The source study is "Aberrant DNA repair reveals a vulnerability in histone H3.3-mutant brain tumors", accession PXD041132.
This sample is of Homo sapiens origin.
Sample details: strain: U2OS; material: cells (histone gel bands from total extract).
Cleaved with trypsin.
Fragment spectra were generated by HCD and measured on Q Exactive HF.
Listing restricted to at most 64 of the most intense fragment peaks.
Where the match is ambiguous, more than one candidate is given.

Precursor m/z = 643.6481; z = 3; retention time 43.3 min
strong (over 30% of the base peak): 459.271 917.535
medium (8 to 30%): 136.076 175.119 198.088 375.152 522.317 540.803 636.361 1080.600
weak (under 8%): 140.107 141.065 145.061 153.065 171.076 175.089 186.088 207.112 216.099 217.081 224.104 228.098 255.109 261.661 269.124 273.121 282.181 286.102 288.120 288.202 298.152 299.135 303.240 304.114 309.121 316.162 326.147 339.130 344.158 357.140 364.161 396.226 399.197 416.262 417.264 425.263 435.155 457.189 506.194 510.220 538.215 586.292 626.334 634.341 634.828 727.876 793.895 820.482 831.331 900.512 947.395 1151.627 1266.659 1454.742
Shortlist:
- GAGSAMSTDAYPK(prop)NPHLR: 90%
PTMs: propionylation on K13; Chemical formula: C82H129N25O27S; Calculated mass: 1927.9210 Da; Error: +0.7 ppm; Matched intensity: 80%; From protein: Synaptosomal-associated protein 29 (SNAP29, O95721); Taxon: Homo sapiens; Observed mass: 1927.922 Da
Peak annotations: 136.076 immonium Y, 145.061 GS internal, 175.119 y1, 186.088 b3, 198.088 AGS-18 internal, 216.099 AGS internal, 217.081 TD internal, 255.109 b4-18, 261.661 y4(2+), 273.121 b4, 282.181 PK(prop) internal, 286.102 STD-18 internal, 288.120 TDA internal, 288.202 y2, 304.114 STD internal, 316.162 a5, 326.147 b5-18, 344.158 b5, 375.152 STDA internal, 396.226 PK(prop)N internal, 425.263 y3, 435.155 MSTD internal, 457.189 b6-18, 459.271 y7(2+), 522.317 y4, 540.803 y8(2+), 636.361 y5, 727.876 y12(2+), 820.482 y6, 831.331 b10-18, 900.512 y7-17, 917.535 y7, 1080.600 y8, 1151.627 y9, 1266.659 y10, 1454.742 y12